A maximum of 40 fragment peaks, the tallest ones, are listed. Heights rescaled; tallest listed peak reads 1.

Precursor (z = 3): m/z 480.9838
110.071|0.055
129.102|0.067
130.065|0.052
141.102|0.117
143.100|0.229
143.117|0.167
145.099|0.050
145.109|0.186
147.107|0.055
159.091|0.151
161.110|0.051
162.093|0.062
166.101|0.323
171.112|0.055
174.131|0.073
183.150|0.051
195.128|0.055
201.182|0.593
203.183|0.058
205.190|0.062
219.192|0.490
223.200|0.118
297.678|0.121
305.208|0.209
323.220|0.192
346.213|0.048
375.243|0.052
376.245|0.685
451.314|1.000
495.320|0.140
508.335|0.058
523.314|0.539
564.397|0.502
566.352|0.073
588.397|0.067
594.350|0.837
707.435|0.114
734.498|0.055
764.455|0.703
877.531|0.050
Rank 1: [+304.2054]-AFALGILK[+304.2054], 0.99
PTMs: an iTRAQ 8-plex tag on the N-terminus and an iTRAQ 8-plex tag on K8
Chemical formula: C55[13C]14H117N15[15N]2O15
Cleavages seen: 7 of 7
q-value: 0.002
Residues whose order the peaks leave open: none
Assigned peaks:
- y1, 451.314
- y2, 564.397
- y4, 734.498
- b1, 376.245
- b2, 523.314
- b3, 594.350
- b4, 707.435
- b5, 764.455
- b6, 877.531
- a2, 495.320
- a3, 566.352
- internal-LG-CO, 143.117
- internal-LG, 171.112
- tag ion, 305.208

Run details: Protein digestion was performed with trypsin. The mass spectrometer used for acquisition was Q Exactive.